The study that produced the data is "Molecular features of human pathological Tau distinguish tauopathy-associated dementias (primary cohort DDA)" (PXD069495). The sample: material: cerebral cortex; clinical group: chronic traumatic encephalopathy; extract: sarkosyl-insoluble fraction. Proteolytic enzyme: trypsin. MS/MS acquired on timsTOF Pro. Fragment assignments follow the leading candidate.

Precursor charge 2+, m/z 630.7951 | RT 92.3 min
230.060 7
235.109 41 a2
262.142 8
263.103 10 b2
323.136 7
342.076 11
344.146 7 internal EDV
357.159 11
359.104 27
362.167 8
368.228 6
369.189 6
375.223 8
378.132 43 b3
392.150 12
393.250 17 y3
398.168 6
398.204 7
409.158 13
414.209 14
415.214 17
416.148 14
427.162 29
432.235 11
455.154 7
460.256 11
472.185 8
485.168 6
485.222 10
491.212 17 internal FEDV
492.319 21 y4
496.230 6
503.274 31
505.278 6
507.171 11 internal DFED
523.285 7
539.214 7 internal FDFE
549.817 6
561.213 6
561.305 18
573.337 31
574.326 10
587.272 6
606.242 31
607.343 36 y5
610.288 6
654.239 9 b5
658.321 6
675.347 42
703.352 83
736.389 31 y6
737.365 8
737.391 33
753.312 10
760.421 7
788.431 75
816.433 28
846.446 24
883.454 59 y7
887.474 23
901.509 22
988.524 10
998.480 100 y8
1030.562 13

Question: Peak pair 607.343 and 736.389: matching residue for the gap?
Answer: The gap comes to 129.046. The residue that fits is glutamate (E), residue mass 129.043.

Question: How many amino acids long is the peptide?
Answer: Length: 10 residues.

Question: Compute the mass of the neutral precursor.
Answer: The expression (m/z − 1.00728) × 2 evaluates to 1259.576 Da.

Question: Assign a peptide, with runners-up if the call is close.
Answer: N(+0.98)FDFEDVFVK
Assignment confidence: 0.98
Lower-ranked matches: nothing close

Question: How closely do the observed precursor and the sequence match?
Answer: Expected m/z 630.7928; deviation +3.7 ppm.

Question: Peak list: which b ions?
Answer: b2, b3 and b5.